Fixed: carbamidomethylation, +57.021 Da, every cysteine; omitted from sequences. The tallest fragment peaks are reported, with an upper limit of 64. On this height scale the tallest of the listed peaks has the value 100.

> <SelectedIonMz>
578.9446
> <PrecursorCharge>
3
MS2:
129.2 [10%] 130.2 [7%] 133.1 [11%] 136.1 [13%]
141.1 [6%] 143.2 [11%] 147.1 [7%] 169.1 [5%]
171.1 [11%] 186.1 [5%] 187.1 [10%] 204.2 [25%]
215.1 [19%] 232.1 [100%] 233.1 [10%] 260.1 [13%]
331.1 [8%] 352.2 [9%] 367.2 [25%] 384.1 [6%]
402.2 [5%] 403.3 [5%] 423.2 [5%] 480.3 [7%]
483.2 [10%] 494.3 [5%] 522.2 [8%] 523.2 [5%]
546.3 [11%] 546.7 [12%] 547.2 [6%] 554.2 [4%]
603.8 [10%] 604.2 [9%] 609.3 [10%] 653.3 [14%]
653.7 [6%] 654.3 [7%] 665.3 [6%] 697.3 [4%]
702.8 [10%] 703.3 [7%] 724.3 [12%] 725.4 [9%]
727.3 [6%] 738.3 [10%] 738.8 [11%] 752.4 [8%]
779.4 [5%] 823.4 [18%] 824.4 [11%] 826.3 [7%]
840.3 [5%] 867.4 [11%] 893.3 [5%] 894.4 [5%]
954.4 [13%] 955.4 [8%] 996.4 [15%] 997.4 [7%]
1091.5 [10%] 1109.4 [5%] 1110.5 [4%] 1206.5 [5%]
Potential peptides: {"CVAVVDHMVDELYGK": "99%"}
Error: +0.2 ppm; Bond coverage: 13 of 14; Organism: Trichodesmium erythraeum; Neutral mass: 1733.812 Da; Residues the ladder does not order: C1-V2
Matched peaks: y(1)-H2O = 129.2 | a(1) = 133.1 | Y immonium = 136.1 | y(1) = 147.1 | y(2)-H2O = 186.1 | y(2)-NH3 = 187.1 | y(2) = 204.2 | a(2) = 232.1 | b(2) = 260.1 | b(3) = 331.1 | y(3) = 367.2 | a(4) = 402.2 | y(4) = 480.3 | y(9)++ = 546.7 | y(10)++ = 603.8 | y(5) = 609.3 | y(11)++ = 653.3 | y(12)++ = 702.8 | y(6) = 724.3 | y(13)++ = 738.8 | y(7) = 823.4 | y(7) isotope = 824.4 | b(8)-H2O = 894.4 | y(8) = 954.4 | y(8) isotope = 955.4 | y(9) = 1091.5 | y(10) = 1206.5

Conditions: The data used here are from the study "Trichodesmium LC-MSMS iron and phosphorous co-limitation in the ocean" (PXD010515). Organism: Trichodesmium erythraeum IMS101. Sample conditions: strain: IMS101. The protease here was trypsin. Tandem mass spectra were obtained on Orbitrap Fusion. MS2 resolution: low (0.5 m/z tolerance).